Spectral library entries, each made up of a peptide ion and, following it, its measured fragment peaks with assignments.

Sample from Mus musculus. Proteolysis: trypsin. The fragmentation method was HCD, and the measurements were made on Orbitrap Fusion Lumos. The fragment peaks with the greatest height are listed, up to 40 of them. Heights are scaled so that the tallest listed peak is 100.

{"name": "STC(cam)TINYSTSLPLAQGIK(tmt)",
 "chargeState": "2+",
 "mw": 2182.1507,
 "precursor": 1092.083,
 "peakList": [[133.043, 7, "imm. C(cam)"], [161.092, 3, "a2"], [171.076, 6, "b2-H2O"], [178.200, 11], [178.206, 4], [183.149, 3, "internal LP-CO"], [189.087, 10, "b2"], [211.144, 3, "internal LP"], [230.170, 13, "tag ion"], [240.098, 7], [244.075, 5, "internal TC(cam)-H2O"], [250.119, 4, "internal NY-CO"], [262.086, 6, "internal TC(cam)"], [278.114, 5, "internal NY"], [282.181, 4, "internal PLA"], [331.107, 5, "b3-H2O"], [341.146, 14], [359.157, 10], [376.276, 32, "y1"], [410.240, 3, "internal PLAQ"], [432.155, 10, "b4-H2O"], [450.166, 3, "b4"], [467.261, 3, "internal PLAQG"], [489.360, 8, "y2"], [545.239, 3, "b5-H2O"], [546.382, 34, "y3"], [552.352, 3], [657.414, 8, "y4-NH3"], [674.440, 20, "y4"], [745.478, 27, "y5"], [858.561, 6, "y6"], [937.604, 3], [938.587, 5, "y7-NH3"], [955.614, 100, "y7"], [1068.698, 11, "y8"], [1155.730, 11, "y9"], [1256.778, 8, "y10"], [1343.810, 17, "y11"], [1506.873, 5, "y12"], [1620.915, 5, "y13"]]}
Est. probability: 0.99

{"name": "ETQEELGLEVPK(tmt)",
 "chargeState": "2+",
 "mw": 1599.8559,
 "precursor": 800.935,
 "peakList": [[171.113, 3, "internal LG"], [178.204, 8], [195.076, 3], [213.087, 4, "b2-H2O"], [230.113, 5, "internal TQ"], [230.170, 15, "tag ion"], [240.098, 3, "internal QE-H2O"], [241.082, 9, "internal EE-H2O"], [243.134, 3, "internal EL"], [258.109, 7, "internal QE"], [259.092, 4, "internal EE"], [287.135, 4], [297.120, 3], [300.155, 4, "internal ELG"], [311.172, 3], [323.135, 9], [341.146, 9, "b3-H2O"], [352.114, 3], [359.156, 3, "b3"], [369.141, 4, "internal QEE-H2O"], [370.124, 3], [376.276, 19, "y1"], [387.151, 5, "internal QEE"], [400.219, 3], [470.188, 6, "b4-H2O"], [473.328, 100, "y2"], [488.199, 4, "b4"], [504.334, 8], [572.397, 16, "y3"], [603.402, 9], [683.428, 3, "y4-H2O"], [701.439, 11, "y4"], [702.470, 4], [803.518, 9], [804.521, 9], [814.523, 5, "y5"], [871.544, 18, "y6"], [917.605, 3], [984.628, 6, "y7"], [1088.669, 6]]}
Est. probability: 0.95

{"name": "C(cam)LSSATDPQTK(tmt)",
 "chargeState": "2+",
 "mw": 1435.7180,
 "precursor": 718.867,
 "peakList": [[133.043, 7, "a1"], [155.118, 4], [157.061, 1], [161.038, 2], [178.201, 5], [183.113, 2], [201.106, 2], [226.118, 2, "internal PQ"], [228.098, 3], [228.116, 1], [229.100, 4], [230.170, 6, "tag ion"], [246.127, 44, "a2"], [274.122, 13, "b2"], [300.137, 2], [329.145, 1], [343.144, 5, "b3-H2O"], [344.127, 2], [351.721, 4], [361.154, 11, "b3"], [376.276, 11, "y1"], [412.165, 2], [430.176, 3, "b4-H2O"], [444.173, 2], [477.323, 17, "y2"], [501.212, 1, "b5-H2O"], [545.306, 1], [588.355, 3, "y3-NH3"], [605.382, 7, "y3"], [667.397, 2], [684.423, 4, "y4-H2O"], [685.407, 1, "y4-NH3"], [701.430, 1], [702.434, 100, "y4"], [817.461, 9, "y5"], [918.509, 11, "y6"], [971.534, 1, "y7-H2O"], [989.546, 4, "y7"], [1076.577, 6, "y8"], [1163.609, 11, "y9"]]}
Est. probability: 0.99